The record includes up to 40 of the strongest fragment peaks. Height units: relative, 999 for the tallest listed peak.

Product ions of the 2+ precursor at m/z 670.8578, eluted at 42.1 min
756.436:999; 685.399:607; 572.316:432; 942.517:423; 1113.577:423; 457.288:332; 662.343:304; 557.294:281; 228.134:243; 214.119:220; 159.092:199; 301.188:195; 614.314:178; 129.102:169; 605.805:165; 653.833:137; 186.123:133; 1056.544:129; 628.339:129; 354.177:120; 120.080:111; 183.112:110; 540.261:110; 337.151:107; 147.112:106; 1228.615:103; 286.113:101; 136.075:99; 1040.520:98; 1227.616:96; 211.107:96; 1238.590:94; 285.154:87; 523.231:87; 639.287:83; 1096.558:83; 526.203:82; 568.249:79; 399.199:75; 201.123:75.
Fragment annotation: {"y7": 756.44, "y6": 685.40, "y5": 572.32, "y8": 942.52, "y10": 1113.58, "y4": 457.29, "parent-17^2": 662.34, "y10^2": 557.29, "b2": 228.13, "imm W": 159.09, "y3": 301.19, "y11^2": 614.31, "y1-18": 129.10, "y11-17^2": 605.81, "y2-18": 186.12, "y9": 1056.54, "y1": 147.11, "y11 M+1": 1228.62, "internal-NGN": 286.11, "b9": 1040.52, "y11": 1227.62, "b2-17": 211.11, "b3": 285.15, "b6-17": 639.29, "y10-17": 1096.56, "b5-17": 568.25, "b4": 399.20}
Putative peptide: INGNWAIDRPGK, 0.99
Modified residues: none
Theoretical neutral mass: 1339.6997 Da
Precursor error: +1.0 ppm
Backbone bonds with an ion: 10 of 11
Organism: Homo sapiens
Order not shown by the fragments: P10-G11

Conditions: The biological material was derived from Homo sapiens. How were the ions fragmented? By HCD.